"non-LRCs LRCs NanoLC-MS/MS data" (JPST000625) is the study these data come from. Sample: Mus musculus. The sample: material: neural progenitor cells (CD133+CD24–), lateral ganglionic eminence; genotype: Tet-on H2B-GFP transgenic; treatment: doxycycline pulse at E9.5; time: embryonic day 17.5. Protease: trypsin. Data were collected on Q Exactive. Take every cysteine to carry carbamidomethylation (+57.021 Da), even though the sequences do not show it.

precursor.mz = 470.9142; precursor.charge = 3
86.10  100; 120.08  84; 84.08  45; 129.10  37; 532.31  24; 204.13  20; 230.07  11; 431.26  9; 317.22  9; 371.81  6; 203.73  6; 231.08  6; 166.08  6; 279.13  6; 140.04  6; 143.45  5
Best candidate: DNLEFFLTNLGK [good, 90%]
Modifications: none; Chemical formula: C65H99N15O20; Theoretical neutral mass: 1409.7191 Da; Error: +1.2 ppm; Explained intensity: 89%; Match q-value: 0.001; From protein: Fatty acid synthase (Fasn, P19096); Protein positions: 791-802; Neutral mass: 1409.721 Da; Order not fixed by the main ion series: D1-N2, L3-L7, G11-K12
Fragment matches:
86.10  100 <immonium L/I>; 120.08  84 <immonium F>; 84.08  45 <immonium K-17>; 129.10  37 <y_1-18>; 532.31  24 <y_5>; 204.13  20 <y_2>; 230.07  11 <b_2>; 431.26  9 <y_4>; 317.22  9 <y_3>; 371.81  6 <?>; 203.73  6 <?>; 231.08  6 <?>; 166.08  6 <?>; 279.13  6 <?>; 140.04  6 <?>; 143.45  5 <?>